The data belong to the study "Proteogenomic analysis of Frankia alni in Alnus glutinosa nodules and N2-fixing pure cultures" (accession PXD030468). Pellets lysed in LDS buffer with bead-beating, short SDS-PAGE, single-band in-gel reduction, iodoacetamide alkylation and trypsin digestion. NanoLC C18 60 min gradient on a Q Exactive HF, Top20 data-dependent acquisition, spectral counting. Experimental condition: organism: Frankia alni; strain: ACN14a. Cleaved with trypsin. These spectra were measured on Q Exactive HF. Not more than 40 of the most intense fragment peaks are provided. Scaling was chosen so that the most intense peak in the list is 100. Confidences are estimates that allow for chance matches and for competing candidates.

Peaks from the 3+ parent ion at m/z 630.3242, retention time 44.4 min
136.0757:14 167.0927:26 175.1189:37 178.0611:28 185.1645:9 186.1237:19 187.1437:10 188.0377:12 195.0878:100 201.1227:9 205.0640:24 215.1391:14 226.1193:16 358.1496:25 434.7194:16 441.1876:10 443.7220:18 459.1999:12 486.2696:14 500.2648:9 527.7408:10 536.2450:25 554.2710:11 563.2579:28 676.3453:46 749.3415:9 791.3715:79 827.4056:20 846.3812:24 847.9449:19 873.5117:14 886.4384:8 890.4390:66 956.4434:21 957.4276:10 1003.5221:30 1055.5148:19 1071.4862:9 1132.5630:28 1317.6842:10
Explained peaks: 175.1189: y1 +R, 563.2579: y4 +C(+57.02)LD, 676.3453: y5 +L, 791.3715: y6 +D, 890.4390: y7 +V, 1003.5221: y8 +I, 1132.5630: y9 +E, 1317.6842: y11 +GK, 847.9449: y14^2 +YTI, 195.0878: b2 +GH, 358.1496: b3 +Y, 459.1999: b4 +T, 886.4384: b8, 443.7220: b8^2, 500.2648: b9^2 +I, 441.1876: b4-18, 554.2710: b5-18, 434.7194: b8-18^2, 167.0927: a2, 186.1237: GK internal, 187.1437: TI-28 internal, 215.1391: TI internal, 136.0757: imm(Y)
Assignment: GHYTIGKEIVDLC(+57.02)LDR
Certainty: 0.99
Could also be: n/a
Modifications: carbamidomethylation on C13
Elemental formula: C82H133N23O26S
Monoisotopic mass: 1887.9513 Da
Matched intensity: 70%
Cleavages seen: 11 of 15
Residues whose order the peaks leave open: G1-H2, G6-K7, C13-D15